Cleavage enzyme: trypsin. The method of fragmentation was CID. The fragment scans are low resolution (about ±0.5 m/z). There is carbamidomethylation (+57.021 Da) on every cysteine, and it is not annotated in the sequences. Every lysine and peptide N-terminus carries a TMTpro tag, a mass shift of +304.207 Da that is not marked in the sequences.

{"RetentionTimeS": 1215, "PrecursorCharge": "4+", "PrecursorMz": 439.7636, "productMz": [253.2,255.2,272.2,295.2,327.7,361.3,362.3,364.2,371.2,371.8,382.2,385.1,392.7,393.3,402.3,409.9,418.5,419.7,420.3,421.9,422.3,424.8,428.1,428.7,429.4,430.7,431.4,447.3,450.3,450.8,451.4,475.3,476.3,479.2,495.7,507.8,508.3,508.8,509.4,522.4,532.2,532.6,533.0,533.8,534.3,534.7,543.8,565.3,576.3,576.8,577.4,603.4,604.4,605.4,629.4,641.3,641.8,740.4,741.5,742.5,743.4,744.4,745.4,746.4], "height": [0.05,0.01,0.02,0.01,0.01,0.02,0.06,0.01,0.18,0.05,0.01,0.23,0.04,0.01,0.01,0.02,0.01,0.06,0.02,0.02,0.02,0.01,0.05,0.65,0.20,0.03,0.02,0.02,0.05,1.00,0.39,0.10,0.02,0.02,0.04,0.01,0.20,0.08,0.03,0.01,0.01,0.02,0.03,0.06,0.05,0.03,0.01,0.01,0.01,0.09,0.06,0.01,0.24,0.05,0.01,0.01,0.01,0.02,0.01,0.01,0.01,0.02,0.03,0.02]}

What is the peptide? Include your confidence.
GIEHDPVKPR, probability 99%

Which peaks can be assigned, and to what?
362.3 [b1]; 371.2 [b4^2]; 385.1 [y7^3]; 428.7 [b5^2]; 450.8 [y5^2]; 475.3 [b2]; 476.3 [b2 13C]; 508.3 [y6^2]; 576.8 [y7^2]; 604.4 [b3]; 605.4 [b3 13C]

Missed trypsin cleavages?
It has none.

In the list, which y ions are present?
y5, y6 and y7.

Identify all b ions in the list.
b1, b2, b3, b4 and b5.

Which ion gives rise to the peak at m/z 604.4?
m/z 604.4 is due to b3, that is, the first 3 residues (GIE), charge 1+.